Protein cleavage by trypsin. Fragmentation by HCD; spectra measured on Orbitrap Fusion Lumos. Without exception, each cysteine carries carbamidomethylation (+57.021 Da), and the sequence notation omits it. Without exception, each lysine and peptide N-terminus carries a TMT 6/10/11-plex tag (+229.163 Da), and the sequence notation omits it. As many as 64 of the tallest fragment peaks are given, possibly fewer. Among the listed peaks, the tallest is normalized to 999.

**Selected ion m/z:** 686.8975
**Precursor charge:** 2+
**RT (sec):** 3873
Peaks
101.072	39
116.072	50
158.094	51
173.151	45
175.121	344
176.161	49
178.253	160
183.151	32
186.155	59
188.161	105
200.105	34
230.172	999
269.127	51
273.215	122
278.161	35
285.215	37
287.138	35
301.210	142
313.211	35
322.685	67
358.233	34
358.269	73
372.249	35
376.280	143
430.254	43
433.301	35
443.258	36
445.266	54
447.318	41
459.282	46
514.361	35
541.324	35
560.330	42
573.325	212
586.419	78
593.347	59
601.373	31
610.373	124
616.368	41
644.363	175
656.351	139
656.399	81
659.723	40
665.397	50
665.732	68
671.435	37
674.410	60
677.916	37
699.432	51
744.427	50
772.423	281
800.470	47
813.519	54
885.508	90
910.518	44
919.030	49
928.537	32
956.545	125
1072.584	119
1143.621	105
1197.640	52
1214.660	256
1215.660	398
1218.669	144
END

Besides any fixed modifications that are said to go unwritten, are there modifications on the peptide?
None to report.

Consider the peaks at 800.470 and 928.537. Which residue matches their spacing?
They sit 128.067 apart, and that matches glutamine (Q) (residue mass 128.059).

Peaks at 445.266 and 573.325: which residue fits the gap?
Gap 128.059: glutamine (Q), residue mass 128.059.

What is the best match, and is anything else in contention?
AGSQAQLALER (confidence 99%)

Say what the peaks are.
175.121 -> y1 +R; 601.373 -> y5; 800.470 -> y7 +AQ; 928.537 -> y8 +Q; 1072.584 -> y10 +GS; 301.210 -> b1 +A; 358.233 -> b2 +G; 445.266 -> b3 +S; 573.325 -> b4 +Q; 644.363 -> b5 +A; 772.423 -> b6 +Q; 885.508 -> b7 +L; 956.545 -> b8 +A; 158.094 -> y1-NH3; 287.138 -> y2-NH3; 910.518 -> y8-H2O; 273.215 -> a1; 616.368 -> a5; 744.427 -> a6; 101.072 -> Q immonium; 230.172 -> cleaved tag

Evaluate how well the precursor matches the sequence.
The calculated m/z is 686.8909, so the error is +9.6 ppm.

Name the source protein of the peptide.
histidine kinase (Dhaf_4625, B8FXM5), residues 106 to 116.